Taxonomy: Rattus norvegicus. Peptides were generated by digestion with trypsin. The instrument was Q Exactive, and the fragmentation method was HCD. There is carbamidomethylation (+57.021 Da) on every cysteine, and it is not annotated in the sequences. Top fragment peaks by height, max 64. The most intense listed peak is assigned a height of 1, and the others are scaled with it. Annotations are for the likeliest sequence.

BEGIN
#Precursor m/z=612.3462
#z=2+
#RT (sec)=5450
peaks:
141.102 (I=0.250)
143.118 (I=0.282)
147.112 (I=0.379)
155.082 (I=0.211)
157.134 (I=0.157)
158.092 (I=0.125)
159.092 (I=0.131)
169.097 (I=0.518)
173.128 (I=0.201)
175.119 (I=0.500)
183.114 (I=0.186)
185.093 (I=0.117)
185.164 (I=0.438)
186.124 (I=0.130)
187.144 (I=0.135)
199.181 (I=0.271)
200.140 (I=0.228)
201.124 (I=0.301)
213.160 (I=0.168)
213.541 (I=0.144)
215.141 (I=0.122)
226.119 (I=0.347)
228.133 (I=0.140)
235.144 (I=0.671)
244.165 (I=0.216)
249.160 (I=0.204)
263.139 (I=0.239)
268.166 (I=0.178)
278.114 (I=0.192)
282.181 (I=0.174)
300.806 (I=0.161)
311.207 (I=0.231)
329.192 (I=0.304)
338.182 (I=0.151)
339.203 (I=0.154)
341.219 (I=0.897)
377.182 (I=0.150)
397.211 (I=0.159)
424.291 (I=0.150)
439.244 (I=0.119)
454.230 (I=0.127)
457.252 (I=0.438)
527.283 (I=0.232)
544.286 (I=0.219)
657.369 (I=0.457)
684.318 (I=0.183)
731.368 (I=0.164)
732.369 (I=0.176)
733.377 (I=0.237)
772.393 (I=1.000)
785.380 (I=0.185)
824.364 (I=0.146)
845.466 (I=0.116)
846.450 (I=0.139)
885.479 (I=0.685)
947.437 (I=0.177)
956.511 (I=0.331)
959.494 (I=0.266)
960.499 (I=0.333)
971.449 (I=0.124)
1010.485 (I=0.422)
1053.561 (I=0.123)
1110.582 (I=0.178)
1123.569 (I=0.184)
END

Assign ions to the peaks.
175.119 is y1, 329.192 is y3, 544.286 is y5, 657.369 is y6, 772.393 is y7, 885.479 is y8, 956.511 is y9, 1053.561 is y10, 527.283 is y10++, 1110.582 is y11, 268.166 is b3, 339.203 is b4, 158.092 is y1-NH3, 143.118 is a2, 311.207 is a4, 226.119 is internal-GPA, 282.181 is internal-PAL

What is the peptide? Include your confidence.
LGPALDLNTPGR
Probability correct: 0.90

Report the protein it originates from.
Fatty-acid amide hydrolase 1 (Faah, P97612), residues 475 to 486.

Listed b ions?
b3 and b4.

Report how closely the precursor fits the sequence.
Calculated m/z: 612.3408; error: +8.9 ppm.

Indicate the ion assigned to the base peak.
mz=772.393; ion=y7; description=the last 7 residues (DLNTPGR), charge 1+